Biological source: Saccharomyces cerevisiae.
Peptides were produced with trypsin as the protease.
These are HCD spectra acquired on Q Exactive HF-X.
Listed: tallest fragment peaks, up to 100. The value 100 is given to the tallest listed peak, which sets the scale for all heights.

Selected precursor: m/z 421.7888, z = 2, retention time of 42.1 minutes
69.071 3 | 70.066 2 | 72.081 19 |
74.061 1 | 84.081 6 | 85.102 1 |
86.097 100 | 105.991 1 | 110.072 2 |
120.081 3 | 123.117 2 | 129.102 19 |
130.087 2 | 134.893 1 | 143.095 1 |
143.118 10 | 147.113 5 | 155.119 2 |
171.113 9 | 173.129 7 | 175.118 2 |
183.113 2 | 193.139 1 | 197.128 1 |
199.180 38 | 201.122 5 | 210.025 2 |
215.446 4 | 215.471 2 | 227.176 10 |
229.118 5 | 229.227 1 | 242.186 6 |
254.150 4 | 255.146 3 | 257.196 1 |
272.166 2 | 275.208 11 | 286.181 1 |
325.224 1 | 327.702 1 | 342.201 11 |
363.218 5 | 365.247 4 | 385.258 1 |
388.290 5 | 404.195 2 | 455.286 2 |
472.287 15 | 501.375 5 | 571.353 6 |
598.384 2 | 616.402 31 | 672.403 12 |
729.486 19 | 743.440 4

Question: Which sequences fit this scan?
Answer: ILDILKK
Probability correct: 98%
Runners-up: none close

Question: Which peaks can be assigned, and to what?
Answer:
84.081 → immonium K-NH3
86.097 → immonium L/I
129.102 → y1-H2O
130.087 → y1-NH3
147.113 → y1
199.180 → a2
201.122 → internal LD-CO
227.176 → b2
229.118 → internal LD
242.186 → internal LK
257.196 → y2-H2O
275.208 → y2
342.201 → b3
365.247 → y6 2+
388.290 → y3
455.286 → b4
501.375 → y4
616.402 → y5
729.486 → y6

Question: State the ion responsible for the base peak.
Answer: Assignment for m/z 86.097: immonium L/I, i.e. the immonium ion of leucine or isoleucine.

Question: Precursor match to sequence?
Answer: We calculate m/z 421.7891, so the error is -0.8 ppm.

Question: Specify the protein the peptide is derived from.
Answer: Sporulation-specific protein 22 (SPO22, P40511), residues 807 to 813 (shared; other genes: 3).

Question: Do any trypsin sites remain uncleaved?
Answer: 1, namely after K6.